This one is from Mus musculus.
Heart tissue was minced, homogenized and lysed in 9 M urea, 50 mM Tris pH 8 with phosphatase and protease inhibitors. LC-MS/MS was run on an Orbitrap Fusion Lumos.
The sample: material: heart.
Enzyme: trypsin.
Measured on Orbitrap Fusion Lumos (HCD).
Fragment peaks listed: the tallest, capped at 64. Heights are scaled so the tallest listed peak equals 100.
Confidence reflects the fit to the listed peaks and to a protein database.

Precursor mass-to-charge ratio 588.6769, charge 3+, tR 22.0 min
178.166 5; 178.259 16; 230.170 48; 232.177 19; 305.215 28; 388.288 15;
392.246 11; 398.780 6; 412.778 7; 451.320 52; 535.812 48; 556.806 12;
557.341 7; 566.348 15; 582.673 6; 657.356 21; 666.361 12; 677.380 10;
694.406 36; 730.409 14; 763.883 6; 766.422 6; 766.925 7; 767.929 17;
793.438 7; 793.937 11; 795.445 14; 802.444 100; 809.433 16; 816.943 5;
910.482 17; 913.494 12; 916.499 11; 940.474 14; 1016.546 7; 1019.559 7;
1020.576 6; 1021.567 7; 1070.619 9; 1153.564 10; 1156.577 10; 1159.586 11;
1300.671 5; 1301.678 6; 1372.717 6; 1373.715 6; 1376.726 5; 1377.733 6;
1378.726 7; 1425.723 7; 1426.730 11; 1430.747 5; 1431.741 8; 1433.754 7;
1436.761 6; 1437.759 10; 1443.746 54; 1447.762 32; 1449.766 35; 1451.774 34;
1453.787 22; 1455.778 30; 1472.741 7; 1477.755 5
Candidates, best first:
1) [TMTpro]-SK[TMTpro]MDQDK[TMTpro] (confidence 99%)
Chemical formula: C57[13C]21H133N13[15N]6O23S
Precursor error: +1.1 ppm
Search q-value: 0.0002
Source protein: 3-hydroxyisobutyryl-CoA hydrolase, mitochondrial (Hibch, Q8QZS1)
Position in protein: 250-256
Organism: Mus musculus
Order not fixed by the main ion series: none
Peak assignments: y1 451.320; b4++ 535.812; y3 694.406; cleaved tag 305.215; b6++ 657.356; y4 809.433; y2 566.348; y5 940.474; b1 392.246; y3-NH3 677.380; b4 1070.619; b2++ 412.778; parent-H2O+++ 582.673